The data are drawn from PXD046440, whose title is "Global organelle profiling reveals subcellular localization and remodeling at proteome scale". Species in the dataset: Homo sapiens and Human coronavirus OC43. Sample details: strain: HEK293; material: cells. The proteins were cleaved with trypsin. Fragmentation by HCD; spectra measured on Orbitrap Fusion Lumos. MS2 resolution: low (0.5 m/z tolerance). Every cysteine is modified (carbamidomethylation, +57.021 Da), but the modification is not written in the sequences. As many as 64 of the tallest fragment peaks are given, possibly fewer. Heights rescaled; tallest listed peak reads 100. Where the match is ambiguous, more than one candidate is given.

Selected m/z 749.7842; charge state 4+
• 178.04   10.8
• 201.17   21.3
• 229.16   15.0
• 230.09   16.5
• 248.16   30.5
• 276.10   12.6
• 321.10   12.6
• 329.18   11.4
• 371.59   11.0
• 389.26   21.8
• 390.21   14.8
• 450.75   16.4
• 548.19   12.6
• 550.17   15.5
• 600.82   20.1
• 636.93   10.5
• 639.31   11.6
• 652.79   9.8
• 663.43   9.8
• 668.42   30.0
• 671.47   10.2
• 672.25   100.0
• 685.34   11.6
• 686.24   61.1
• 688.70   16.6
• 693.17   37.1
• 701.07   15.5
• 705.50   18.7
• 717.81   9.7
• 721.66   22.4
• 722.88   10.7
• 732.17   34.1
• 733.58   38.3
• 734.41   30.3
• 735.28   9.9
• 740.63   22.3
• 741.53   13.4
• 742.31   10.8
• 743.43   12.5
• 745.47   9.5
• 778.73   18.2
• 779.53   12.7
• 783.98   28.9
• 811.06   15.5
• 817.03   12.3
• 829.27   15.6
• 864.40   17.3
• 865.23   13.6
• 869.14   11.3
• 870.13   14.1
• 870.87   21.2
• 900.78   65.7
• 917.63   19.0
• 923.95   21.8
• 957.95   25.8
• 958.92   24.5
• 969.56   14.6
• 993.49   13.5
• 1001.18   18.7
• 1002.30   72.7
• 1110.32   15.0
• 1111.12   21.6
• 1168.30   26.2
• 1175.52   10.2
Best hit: LDCCNDGCSDSM(ox)VGHNEEASGHNGETK
Match probability: 99%
Modified residues: oxidation on M12
Calculated monoisotopic mass: 2995.1073 Da
Share of listed intensity explained: 33%
Backbone bonds with an ion: 15 of 26
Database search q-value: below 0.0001
Peaks accounted for: y2 248.16 | y5 548.19 | y6 685.34 | y8 829.27 | y9^2+ 450.75 | y12^2+ 636.93 | y13^2+ 705.50 | y14^2+ 733.58 | y17^2+ 900.78 | y17^3+ 600.82 | y18^2+ 957.95 | y18^3+ 639.31 | y20^3+ 721.66 | y21^2+ 1110.32 | y21^3+ 740.63 | b2 229.16 | b3 389.26 | b5 663.43 | a2 201.17 | y6-NH3 or y19^3+ 668.42 | precursor-H2O^4+ 745.47